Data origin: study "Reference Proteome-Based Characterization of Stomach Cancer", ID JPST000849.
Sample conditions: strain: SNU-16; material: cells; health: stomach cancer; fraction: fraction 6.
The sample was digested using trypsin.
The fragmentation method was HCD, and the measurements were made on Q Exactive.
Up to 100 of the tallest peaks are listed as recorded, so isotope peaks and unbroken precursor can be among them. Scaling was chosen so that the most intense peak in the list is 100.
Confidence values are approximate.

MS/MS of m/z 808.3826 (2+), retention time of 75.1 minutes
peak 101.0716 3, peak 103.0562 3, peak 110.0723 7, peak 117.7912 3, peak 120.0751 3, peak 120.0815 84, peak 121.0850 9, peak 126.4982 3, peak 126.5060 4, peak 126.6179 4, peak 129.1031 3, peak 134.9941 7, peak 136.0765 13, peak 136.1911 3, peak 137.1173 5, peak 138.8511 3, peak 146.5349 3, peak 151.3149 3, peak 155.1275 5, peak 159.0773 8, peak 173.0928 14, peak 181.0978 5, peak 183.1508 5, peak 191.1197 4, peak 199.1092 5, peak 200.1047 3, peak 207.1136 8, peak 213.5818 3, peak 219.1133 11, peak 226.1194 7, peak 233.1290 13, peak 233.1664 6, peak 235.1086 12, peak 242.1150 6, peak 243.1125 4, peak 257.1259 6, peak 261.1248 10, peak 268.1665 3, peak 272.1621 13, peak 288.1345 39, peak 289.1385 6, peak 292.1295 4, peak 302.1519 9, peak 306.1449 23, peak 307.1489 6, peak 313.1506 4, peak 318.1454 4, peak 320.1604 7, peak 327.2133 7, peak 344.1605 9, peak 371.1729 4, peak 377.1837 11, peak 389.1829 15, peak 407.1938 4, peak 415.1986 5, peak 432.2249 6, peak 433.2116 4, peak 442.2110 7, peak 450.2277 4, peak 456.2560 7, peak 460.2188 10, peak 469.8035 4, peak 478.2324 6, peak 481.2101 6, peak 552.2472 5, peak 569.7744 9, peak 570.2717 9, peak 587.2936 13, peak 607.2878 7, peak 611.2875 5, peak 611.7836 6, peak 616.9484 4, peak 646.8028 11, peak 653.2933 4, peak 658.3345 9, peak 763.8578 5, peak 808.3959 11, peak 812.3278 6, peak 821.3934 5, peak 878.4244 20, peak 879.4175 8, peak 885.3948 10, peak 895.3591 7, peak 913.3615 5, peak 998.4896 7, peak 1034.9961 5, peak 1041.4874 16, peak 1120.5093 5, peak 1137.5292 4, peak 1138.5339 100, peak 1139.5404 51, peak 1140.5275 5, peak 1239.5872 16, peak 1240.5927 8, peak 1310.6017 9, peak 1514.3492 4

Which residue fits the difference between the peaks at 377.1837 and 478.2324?
Here the gap is 101.0487, a match for threonine (T) with its residue mass of 101.0477.

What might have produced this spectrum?
ASFATPYGYAMETAK[Label:13C(6)15N(2)] (very high)

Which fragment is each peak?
{"155.1275": "y1", "327.2133": "y3", "456.2560": "y4", "587.2936": "y5", "658.3345": "y6", "821.3934": "y7", "878.4244": "y8", "1041.4874": "y9", "1138.5339": "y10", "569.7744": "y10++", "1239.5872": "y11", "159.0773": "b2", "306.1449": "b3", "377.1837": "b4", "478.2324": "b5", "137.1173": "y1-H2O", "611.2875": "y11-H2O++", "611.7836": "y11-NH3++", "646.8028": "y12-H2O++", "763.8578": "y14-H2O++", "288.1345": "b3-H2O", "460.2188": "b5-H2O", "173.0928": "internal AT", "181.0978": "internal TP-H2O", "191.1197": "internal FA-CO", "199.1092": "internal TP", "207.1136": "internal SF-CO", "219.1133": "internal FA", "233.1290": "internal PY-CO", "235.1086": "internal SF", "261.1248": "internal PY", "292.1295": "internal GYA", "302.1519": "internal FAT-H2O", "318.1454": "internal PYG", "320.1604": "internal FAT", "407.1938": "internal SFAT", "433.2116": "internal ATPY", "481.2101": "internal PYGY", "552.2472": "internal PYGYA", "120.0815": "imm F", "136.0765": "imm Y", "121.0850": "imm F M+1", "289.1385": "b3-H2O M+1", "307.1489": "b3 M+1", "570.2717": "y10++ M+1", "1139.5404": "y10 M+1", "1240.5927": "y11 M+1"}